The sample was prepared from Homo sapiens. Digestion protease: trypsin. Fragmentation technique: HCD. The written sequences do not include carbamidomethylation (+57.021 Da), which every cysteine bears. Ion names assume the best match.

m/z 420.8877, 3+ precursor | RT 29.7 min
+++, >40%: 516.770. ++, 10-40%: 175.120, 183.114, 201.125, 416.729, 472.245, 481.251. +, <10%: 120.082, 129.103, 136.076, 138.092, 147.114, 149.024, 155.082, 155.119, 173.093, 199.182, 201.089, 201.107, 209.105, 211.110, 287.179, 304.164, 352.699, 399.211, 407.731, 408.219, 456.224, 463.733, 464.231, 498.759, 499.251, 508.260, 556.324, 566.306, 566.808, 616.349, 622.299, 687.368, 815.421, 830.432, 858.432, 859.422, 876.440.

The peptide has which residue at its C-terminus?
Arginine [R].

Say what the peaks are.
175.12 is y1, 304.16 is y2, 287.18 is y4²⁺, 352.70 is y5²⁺, 416.73 is y6²⁺, 481.25 is y7²⁺, 516.77 is y8²⁺, 566.31 is y9²⁺, 556.32 is y4-NH3, 687.37 is y5-NH3, 815.42 is y6-NH3, 408.22 is y6-NH3²⁺, 472.25 is y7-H2O²⁺, 508.26 is y8-NH3²⁺, 211.11 is b2-H2O, 201.13 is a2, 173.09 is internal-AE-CO, 201.09 is internal-AE, 566.81 is y9²⁺ 13C

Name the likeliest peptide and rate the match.
EVAEQMRLER
Est. probability: 99%

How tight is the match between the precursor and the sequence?
The calculated m/z is 420.8837, so the error is +9.5 ppm.

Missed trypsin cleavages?
missed=1; after R7.

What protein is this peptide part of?
MAP7 domain-containing protein 2 (MAP7D2, Q96T17), residues 517 to 526.